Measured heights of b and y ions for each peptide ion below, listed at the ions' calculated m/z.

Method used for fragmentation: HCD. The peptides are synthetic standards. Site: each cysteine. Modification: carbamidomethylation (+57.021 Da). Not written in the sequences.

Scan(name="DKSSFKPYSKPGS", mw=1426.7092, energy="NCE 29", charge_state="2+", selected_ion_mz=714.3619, peak_list=[(244.129,11.0,"b2"),(260.124,100.0,"y3"),(331.161,7.0,"b3"),(388.219,5.0,"y4"),(418.193,4.0,"b4"),(432.235,2.0,"y8++"),(475.251,3.0,"y5"),(549.285,2.0,"y10++"),(565.262,14.0,"b5"),(584.803,10.0,"b10++"),(592.801,21.0,"y11++"),(633.330,8.0,"b11++"),(638.314,2.0,"y6"),(656.848,26.0,"y12++"),(661.841,7.0,"b12++"),(693.357,34.0,"b6"),(735.367,47.0,"y7"),(790.409,2.0,"b7"),(863.462,12.0,"y8"),(953.473,5.0,"b8"),(1010.531,6.0,"y9"),(1040.505,5.0,"b9"),(1097.563,6.0,"y10"),(1168.600,38.0,"b10"),(1184.595,11.0,"y11")])

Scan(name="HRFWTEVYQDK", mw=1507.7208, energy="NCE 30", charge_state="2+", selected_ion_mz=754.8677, peak_list=[(147.113,37.5,"y1"),(262.140,75.0,"y2"),(294.167,18.8,"b2"),(390.198,37.5,"y3"),(429.206,25.0,"b6++"),(478.741,50.0,"b7++"),(553.262,56.2,"y4"),(560.272,25.0,"b8++"),(624.301,31.2,"b9++"),(627.315,12.5,"b4"),(652.330,25.0,"y5"),(681.815,62.5,"b10++"),(728.363,12.5,"b5"),(781.373,12.5,"y6"),(857.405,75.0,"b6"),(882.420,12.5,"y7"),(956.474,100.0,"b7"),(1119.537,87.5,"b8"),(1215.568,18.8,"y9"),(1247.596,50.0,"b9"),(1362.623,43.8,"b10")])

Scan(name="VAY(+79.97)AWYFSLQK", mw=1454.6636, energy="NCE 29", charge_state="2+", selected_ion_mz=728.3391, peak_list=[(147.113,27.0,"y1"),(171.113,48.0,"b2"),(275.171,14.0,"y2"),(414.142,100.0,"b3"),(475.287,59.0,"y4"),(485.180,25.0,"b4"),(622.356,74.0,"y5"),(671.259,16.0,"b5"),(785.419,100.0,"y6"),(971.499,100.0,"y7"),(1042.536,58.0,"y8"),(1285.565,97.0,"y9"),(1356.602,22.0,"y10")])

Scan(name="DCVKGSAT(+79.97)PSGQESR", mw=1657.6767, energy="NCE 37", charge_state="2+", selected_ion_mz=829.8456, peak_list=[(175.119,13.0,"y1"),(262.151,11.0,"y2"),(276.065,65.0,"b2"),(375.133,13.0,"b3"),(391.194,7.0,"y3"),(576.274,6.0,"y5"),(663.306,8.0,"y6"),(760.358,100.0,"y7"),(1156.463,9.0,"y11")])